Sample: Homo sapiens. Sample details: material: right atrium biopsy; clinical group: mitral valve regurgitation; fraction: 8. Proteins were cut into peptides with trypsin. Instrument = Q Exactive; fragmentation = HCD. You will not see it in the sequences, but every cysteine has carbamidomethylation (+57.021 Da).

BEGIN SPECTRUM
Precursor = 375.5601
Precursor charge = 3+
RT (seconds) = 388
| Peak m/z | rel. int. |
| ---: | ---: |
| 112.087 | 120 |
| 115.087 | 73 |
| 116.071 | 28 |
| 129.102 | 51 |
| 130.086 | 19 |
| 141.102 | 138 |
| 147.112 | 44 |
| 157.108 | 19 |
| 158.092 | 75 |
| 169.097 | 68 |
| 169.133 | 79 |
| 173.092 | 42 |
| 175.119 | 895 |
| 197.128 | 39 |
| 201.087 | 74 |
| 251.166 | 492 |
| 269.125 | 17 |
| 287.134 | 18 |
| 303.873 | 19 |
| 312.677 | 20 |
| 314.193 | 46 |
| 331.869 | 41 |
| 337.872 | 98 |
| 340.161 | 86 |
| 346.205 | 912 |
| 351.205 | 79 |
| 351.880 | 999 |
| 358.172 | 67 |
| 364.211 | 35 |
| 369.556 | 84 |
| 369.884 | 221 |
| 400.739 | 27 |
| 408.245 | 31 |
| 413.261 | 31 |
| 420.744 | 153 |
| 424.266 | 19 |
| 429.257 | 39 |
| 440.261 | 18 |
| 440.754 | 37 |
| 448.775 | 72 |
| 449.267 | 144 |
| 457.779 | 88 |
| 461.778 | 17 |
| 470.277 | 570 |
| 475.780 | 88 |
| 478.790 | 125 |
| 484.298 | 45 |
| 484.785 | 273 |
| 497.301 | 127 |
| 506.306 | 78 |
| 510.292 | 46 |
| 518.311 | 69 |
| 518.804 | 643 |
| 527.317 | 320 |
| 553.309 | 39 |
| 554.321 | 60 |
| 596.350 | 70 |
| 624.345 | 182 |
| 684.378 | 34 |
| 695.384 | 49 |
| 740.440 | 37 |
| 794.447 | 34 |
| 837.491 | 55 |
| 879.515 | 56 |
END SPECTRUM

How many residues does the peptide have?
It contains 10 residues.

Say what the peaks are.
351.880 y(9)³⁺
175.119 y(1)
518.804 y(9)-NH3²⁺
470.277 y(8)-NH3²⁺
251.166 y(4)²⁺
527.317 y(9)²⁺
369.884 p-NH3³⁺
624.345 b(6)
420.744 y(7)-NH3²⁺
141.102 a(2)
478.790 y(8)²⁺
112.087 R-NH3 immonium
475.780 b(9)²⁺
369.556 p-H2O³⁺
351.205 y(6)²⁺
169.133 PV-CO internal
158.092 y(1)-NH3
201.087 AE internal
596.350 a(6)
518.311 y(9)-H2O²⁺
169.097 b(2)
695.384 b(7)
314.193 y(2)-NH3
484.298 y(4)-NH3
173.092 AE-CO internal
553.309 PVRAE internal
197.128 PV internal
429.257 y(7)²⁺
684.378 y(6)-NH3
794.447 b(8)
413.261 y(3)-NH3
312.677 b(6)²⁺
424.266 b(4)
157.108 y(1)-H2O

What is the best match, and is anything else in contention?
APVRAEAVRR
Match probability: 99%